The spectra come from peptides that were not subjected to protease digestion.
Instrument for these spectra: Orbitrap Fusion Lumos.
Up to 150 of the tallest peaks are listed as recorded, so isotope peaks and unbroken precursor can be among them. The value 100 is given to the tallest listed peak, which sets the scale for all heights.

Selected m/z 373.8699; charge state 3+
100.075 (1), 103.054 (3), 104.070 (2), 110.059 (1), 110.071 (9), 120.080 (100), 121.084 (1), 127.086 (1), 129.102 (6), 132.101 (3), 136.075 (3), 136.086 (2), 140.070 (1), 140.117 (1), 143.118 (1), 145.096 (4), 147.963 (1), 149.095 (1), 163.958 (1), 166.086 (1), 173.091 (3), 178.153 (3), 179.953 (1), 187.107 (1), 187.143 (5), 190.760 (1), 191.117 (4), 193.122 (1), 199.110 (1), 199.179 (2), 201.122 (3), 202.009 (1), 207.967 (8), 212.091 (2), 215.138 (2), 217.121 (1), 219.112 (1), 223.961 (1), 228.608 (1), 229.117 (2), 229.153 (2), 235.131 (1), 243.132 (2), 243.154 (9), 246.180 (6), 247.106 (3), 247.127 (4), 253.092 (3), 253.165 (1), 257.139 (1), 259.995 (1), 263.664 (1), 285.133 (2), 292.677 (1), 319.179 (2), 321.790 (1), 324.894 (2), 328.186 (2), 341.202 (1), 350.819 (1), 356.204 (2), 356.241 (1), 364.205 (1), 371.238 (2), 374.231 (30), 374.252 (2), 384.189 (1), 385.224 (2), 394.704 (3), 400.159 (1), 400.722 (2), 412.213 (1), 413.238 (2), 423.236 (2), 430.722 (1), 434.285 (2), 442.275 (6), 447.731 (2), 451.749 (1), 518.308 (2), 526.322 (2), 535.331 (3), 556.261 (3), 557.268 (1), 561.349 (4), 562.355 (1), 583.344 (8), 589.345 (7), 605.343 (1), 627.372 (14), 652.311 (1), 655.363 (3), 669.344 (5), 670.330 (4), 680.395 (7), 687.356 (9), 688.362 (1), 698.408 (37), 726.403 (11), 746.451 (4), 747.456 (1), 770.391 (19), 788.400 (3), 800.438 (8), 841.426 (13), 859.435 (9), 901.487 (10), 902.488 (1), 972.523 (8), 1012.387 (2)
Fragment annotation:
- Imm-H, 110.071
- Imm-F, 120.080
- Imm-F isotope, 121.084
- y1, 132.101
- int(AT-CO), 145.096
- int(AT), 173.091
- int(TI-CO), 187.143
- a2, 191.117
- int(TI), 215.138
- b2, 219.112
- y2-H2O, 229.117
- y2, 247.127
- int(HD), 253.092
- int(FH-CO), 257.139
- int(FH), 285.133
- int(TIR), 371.238
- y3, 384.189
- int(FHD), 400.159
- y6++, 400.722
- int(ATIR), 442.275
- int(TIRF), 518.308
- int(RFHD), 556.261
- int(RFHD) isotope, 557.268
- a5, 561.349
- a5 isotope, 562.355
- b5, 589.345
- y5-H2O, 669.344
- y5-NH3, 670.330
- y5, 687.356
- y5 isotope, 688.362
- y6, 800.438
- y7, 901.487
- y7 isotope, 902.488
- y8, 972.523
Putative IDs:
* FATIRFHDL | 0.99
Mods: none | Elemental formula: C53H78N14O13 | Explained intensity: 44% | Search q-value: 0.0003 | Protein match: Signal transducer and activator of transcription 1-alpha/beta (STAT1, P42224) | Position in protein: 52-60 | Measured neutral mass: 1118.588 Da | Order not shown by the fragments: none